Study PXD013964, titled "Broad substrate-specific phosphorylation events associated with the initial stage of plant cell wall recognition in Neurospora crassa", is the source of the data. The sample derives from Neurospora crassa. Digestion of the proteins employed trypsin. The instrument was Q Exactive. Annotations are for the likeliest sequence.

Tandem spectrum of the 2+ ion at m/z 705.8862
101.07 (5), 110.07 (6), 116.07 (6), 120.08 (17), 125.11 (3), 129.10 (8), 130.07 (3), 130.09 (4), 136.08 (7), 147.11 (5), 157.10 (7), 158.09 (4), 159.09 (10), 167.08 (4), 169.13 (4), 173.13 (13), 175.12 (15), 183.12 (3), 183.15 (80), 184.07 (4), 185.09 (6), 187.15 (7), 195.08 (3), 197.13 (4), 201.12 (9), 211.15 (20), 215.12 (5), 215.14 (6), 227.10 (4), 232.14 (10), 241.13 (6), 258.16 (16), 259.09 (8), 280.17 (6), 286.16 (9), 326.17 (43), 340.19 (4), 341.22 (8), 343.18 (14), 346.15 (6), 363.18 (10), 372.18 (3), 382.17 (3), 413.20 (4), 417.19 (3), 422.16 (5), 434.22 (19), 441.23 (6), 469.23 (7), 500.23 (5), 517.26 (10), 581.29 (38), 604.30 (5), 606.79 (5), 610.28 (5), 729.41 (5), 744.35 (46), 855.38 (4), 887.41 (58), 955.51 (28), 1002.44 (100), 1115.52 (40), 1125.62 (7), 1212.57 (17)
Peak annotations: 175.12 y(1) +R | 363.18 y(3) +GM | 517.26 y(5) +PG | 729.41 y(7) +LV | 955.51 y(9) +PE | 1125.62 y(11) +GL | 286.16 b(2) +WV | 343.18 b(3) +G | 158.09 y(1)-NH3 | 346.15 y(3)-NH3 | 500.23 y(5)-NH3 | 258.16 a(2) | 159.09 W immonium
Leading candidate: WVGLPELVPGGMR (confidence 90%)
PTMs: none | Chemical formula: C65H103N17O16S | Error: +6.3 ppm | Share of listed intensity explained: 17% | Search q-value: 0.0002 | From protein: Mitochondrial export translocase Oxa1 (oxa-1, Q7RVX1) | Protein positions: 352-364 | Organism: Neurospora crassa | Observed mass: 1409.758 Da